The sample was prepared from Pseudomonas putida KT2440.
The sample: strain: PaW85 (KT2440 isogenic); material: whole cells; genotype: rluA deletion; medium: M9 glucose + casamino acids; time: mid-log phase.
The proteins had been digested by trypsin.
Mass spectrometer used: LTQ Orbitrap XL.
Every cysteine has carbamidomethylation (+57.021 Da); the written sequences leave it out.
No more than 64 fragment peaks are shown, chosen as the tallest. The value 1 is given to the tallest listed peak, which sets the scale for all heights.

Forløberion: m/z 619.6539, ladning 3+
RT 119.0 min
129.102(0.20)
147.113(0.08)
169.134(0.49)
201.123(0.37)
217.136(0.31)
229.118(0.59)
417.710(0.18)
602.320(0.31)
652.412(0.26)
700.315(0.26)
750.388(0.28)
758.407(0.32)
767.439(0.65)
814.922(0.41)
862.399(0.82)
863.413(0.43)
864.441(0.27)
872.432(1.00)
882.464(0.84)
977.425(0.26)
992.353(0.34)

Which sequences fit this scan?
IDEYRNALDN[+0.9840]GLHVVK
Assignment confidence: firm, 98%

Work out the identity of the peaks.
y1-H2O	129.102
y1	147.113
a2	201.123
b2	229.118
y6	652.412
y7	767.439
y14 2+	814.922
b7	862.399
y15 2+	872.432
y8	882.464

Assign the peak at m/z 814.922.
mz=814.922; ion=y14 2+; description=the last 14 residues (EYRNALDNGLHVVK), charge 2+

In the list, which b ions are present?
b2 and b7.

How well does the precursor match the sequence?
Against the calculated m/z of 619.6549, the error is -1.6 ppm.